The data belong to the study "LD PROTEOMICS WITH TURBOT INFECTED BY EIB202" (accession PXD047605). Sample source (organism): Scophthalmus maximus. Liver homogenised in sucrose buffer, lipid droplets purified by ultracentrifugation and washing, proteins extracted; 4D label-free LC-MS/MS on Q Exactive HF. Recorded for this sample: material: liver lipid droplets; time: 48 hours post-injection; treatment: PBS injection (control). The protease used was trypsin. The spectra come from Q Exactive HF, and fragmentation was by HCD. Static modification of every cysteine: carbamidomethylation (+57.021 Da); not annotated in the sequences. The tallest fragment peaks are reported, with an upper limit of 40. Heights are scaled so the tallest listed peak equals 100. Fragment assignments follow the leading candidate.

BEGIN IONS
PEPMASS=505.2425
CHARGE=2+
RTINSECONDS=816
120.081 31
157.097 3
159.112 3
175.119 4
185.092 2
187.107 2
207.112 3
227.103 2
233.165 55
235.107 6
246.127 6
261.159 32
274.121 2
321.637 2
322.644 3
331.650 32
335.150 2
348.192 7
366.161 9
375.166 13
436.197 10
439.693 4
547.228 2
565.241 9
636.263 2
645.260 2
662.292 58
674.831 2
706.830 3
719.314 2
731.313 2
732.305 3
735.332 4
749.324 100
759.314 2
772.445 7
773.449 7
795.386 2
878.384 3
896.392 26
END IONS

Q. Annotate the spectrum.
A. 175.12 is y1+ | 335.15 is y2+ | 436.20 is y3+ | 565.24 is y4+ | 662.29 is y5+ | 331.65 is y5++ | 749.32 is y6+ | 375.17 is y6++ | 896.39 is y7+ | 261.16 is b2+ | 348.19 is b3+ | 547.23 is y4-H2O+ | 274.12 is y4-H2O++ | 645.26 is y5-NH3+ | 322.64 is y5-H2O++ | 731.31 is y6-H2O+ | 366.16 is y6-H2O++ | 878.38 is y7-H2O+ | 439.69 is y7-H2O++ | 233.17 is a2+ | 157.10 is SP-CO internal | 185.09 is SP internal | 207.11 is FS-CO internal | 227.10 is PE internal | 235.11 is FS internal | 120.08 is imm. F

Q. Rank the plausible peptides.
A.
  IFSPETCR [99%]